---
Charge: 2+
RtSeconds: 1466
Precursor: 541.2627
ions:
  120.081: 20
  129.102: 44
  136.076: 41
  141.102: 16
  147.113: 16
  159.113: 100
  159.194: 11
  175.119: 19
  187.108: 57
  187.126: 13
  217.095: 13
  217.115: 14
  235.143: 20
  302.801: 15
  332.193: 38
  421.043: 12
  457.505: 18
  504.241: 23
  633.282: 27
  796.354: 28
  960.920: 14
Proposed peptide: SVVYEGDGGAK (0.99)
Modifications: none | Calculated monoisotopic mass: 1080.5088 Da | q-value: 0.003 | Source protein: 6-phosphogluconolactonase (NFIA_082000, A1DFU6) | Position in protein: 115-125 | Precursor neutral mass: 1080.511 Da | Specificity: one end was not made by the enzyme | Stretches of unproven order: S1-V2, G6-D7, G8-A10
Labelled peaks:
m/z 129.102: y1-H2O
m/z 136.076: Imm-Y
m/z 147.113: y1
m/z 159.113: a2
m/z 187.108: b2
m/z 332.193: y4
m/z 504.241: y6
m/z 633.282: y7
m/z 796.354: y8

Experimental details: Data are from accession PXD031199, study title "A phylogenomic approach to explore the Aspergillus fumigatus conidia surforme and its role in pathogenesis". Trypsin shaving of the conidial surface of four Aspergillus species (A. fumigatus, A. fischeri, A. oerlinghausenensis, A. lentulus) in resting and swollen (4 h germinated) conidia. The aim is to find surface proteins unique to A. fumigatus. Three biological replicates per species. Conditions of this sample: material: conidial surface peptides (trypsin shaving); medium: potato dextrose agar. Digestion enzyme: trypsin. The experiment used Q Exactive HF as its mass spectrometer.